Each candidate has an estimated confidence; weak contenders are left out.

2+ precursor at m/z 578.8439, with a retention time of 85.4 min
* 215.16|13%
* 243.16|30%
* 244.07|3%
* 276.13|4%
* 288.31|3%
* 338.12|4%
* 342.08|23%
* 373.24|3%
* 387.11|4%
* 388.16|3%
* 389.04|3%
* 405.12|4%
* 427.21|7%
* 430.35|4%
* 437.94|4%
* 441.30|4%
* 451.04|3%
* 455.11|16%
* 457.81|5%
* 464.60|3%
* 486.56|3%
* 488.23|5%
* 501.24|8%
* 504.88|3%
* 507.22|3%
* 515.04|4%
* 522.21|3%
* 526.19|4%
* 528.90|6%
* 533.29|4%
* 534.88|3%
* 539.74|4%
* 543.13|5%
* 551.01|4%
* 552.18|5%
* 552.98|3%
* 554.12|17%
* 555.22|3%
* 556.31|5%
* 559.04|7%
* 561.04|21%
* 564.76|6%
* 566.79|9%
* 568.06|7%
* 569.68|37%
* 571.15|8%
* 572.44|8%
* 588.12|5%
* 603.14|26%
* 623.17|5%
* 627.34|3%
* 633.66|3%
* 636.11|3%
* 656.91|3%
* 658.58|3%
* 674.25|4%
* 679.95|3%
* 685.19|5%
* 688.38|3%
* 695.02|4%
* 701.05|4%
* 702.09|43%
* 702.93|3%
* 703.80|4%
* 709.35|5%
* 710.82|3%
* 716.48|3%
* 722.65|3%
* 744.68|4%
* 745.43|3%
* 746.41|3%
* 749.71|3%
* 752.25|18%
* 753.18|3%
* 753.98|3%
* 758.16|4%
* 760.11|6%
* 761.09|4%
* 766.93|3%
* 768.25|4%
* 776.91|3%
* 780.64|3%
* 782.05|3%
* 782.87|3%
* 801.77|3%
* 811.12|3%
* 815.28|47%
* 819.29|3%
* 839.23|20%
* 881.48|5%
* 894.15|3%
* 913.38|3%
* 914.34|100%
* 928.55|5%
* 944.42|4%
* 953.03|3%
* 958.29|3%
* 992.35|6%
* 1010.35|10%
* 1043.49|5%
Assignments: y3 +LEK (389.04) | y5 +DV (603.14) | y6 +V (702.09) | y7 +L (815.28) | y8 +V (914.34) | y9 +E (1043.49) | b3 +IEV (342.08) | b4 +L (455.11) | b5 +V (554.12) | b7 +DV (768.25) | b9 +LE (1010.35) | y6-17 (685.19) | b9-18 (992.35) | prec-18^2 (569.68) | b5+i (555.22) | y6+i (702.93)
Proposed peptide: IEVLVDVLEK
Chance of being right: 0.99
Could also be: none in contention
Modified residues: none | Molecular formula: C53H93N11O17 | Theoretical neutral mass: 1155.6751 Da | Matched intensity: 46% | Backbone bonds with an ion: 7 of 9 | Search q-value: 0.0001 | Residues the ladder does not order: D6-V7, L8-E9

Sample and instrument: Enzymatic digestion was performed using trypsin. Spectra were acquired by CID fragmentation; the instrument was Orbitrap Fusion Lumos. Low-resolution MS/MS; allow 0.5 m/z on fragment masses.